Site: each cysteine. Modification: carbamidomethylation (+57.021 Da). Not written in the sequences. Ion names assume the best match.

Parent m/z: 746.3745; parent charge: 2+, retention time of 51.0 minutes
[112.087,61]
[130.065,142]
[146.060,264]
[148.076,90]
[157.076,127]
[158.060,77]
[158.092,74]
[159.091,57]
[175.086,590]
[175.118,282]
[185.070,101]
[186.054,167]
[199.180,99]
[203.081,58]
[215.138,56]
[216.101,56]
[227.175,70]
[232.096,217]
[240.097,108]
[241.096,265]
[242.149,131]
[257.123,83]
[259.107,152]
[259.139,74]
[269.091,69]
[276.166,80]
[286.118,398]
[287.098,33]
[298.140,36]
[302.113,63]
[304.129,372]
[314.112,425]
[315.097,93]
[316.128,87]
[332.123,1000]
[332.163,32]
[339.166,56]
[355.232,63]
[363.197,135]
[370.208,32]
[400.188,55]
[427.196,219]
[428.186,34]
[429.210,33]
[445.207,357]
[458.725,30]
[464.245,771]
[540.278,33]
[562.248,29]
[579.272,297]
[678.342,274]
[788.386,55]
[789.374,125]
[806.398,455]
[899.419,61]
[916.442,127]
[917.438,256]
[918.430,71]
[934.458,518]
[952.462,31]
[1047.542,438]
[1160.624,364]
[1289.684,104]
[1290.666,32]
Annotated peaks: y1 +R = 175.12, y2 +T = 276.17, y3 +S = 363.20, y4 +T = 464.25, y5 +D = 579.27, y6 +V = 678.34, y7 +Q = 806.40, y8 +Q = 934.46, y9 +L = 1047.54, y10 +L = 1160.62, b2 +W(ox)E = 332.12, b3 +L = 445.21, y1-NH3 = 158.09, y2-NH3 = 259.14, y5-NH3 = 562.25, y7-H2O = 788.39, y7-NH3 = 789.37, y8-H2O = 916.44, y8-NH3 = 917.44, y8-H2O(2+) = 458.73, b2-H2O = 314.11, b3-H2O = 427.20, b4-H2O = 540.28, a1 = 175.09, a2 = 304.13, internal LL-CO = 199.18, internal LL = 227.18, internal LQ = 242.15, internal QQ = 257.12, internal LLQ = 355.23, internal LQQ = 370.21, imm. R-NH3 = 112.09, imm. W = 159.09
Possible sequences:
1. W(ox)ELLQQVDTSTR (75%)
Measured neutral mass: 1490.734 Da

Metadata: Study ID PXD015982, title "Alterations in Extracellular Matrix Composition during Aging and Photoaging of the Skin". Species sampled: Homo sapiens. Sample conditions: material: skin, inner arm (sun-protected). Proteolysis: trypsin. Instrument = LTQ Orbitrap Velos.